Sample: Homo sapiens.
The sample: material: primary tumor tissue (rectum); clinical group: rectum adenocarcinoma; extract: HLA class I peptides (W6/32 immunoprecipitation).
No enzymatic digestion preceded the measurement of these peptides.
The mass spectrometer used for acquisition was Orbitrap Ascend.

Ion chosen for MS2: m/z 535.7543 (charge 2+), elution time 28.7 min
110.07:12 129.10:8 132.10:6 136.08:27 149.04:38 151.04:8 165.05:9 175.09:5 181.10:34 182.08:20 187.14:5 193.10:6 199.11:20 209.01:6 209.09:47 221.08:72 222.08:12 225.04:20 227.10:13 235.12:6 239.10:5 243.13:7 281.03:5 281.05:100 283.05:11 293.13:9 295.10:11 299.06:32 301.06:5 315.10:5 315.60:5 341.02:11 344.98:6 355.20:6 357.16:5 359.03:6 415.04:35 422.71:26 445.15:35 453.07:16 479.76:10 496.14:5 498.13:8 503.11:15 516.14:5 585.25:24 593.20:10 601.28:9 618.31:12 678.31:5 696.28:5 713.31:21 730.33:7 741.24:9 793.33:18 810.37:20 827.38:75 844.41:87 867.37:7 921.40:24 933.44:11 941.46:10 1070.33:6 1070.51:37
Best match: EPPEKDDQL
Est. probability: 99%
Molecular formula: C45H71N11O19
Calculated mass: 1069.4928 Da
Error: +1.2 ppm
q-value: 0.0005
Species: Homo sapiens
Precursor neutral mass: 1069.494 Da
Order not fixed by the main ion series: P3-E4, K5-Q8
Annotated peaks: 132.10 [y1]; 199.11 [a2]; 209.09 [b2-H2O]; 227.10 [b2]; 243.13 [y2-NH3]; 355.20 [int PEK]; 422.71 [y7++]; 585.25 [int PEKDD]; 601.28 [y5-NH3]; 618.31 [y5]; 678.31 [b6-H2O]; 713.31 [int PEKDDQ]; 730.33 [y6-NH3]; 793.33 [b7-H2O]; 827.38 [y7-NH3]; 844.41 [y7]; 921.40 [b8-H2O]; 941.46 [y8]; 1070.51 [precursor]